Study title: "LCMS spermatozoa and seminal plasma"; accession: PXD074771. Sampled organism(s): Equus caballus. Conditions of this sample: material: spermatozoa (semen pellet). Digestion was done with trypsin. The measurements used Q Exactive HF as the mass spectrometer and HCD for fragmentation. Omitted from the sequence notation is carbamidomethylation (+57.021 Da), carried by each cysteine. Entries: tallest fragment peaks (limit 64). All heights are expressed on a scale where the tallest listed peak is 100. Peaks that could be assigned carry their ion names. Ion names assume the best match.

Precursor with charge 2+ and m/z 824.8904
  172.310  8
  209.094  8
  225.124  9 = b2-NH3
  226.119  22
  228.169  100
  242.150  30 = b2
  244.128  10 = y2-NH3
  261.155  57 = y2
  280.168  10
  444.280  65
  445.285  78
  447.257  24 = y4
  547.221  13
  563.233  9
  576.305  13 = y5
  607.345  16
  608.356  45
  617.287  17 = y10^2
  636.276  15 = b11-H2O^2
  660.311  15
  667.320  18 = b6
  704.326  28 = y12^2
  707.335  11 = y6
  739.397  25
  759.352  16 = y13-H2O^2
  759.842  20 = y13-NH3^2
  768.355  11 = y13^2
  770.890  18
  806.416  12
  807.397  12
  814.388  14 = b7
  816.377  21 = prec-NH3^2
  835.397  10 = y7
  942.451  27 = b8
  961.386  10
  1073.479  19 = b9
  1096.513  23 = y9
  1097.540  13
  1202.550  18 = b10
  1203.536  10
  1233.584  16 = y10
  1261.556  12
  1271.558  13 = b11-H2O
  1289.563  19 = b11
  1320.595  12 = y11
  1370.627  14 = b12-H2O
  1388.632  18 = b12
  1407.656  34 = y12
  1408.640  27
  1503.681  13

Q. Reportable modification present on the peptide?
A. Modifications to report: none.

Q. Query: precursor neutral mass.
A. Taking the proton mass 1.00728 off the m/z and then multiplying by 2 gives 1647.766 Da.

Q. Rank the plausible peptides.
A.
* IQSSHNFQMESVNK (prob. 99%)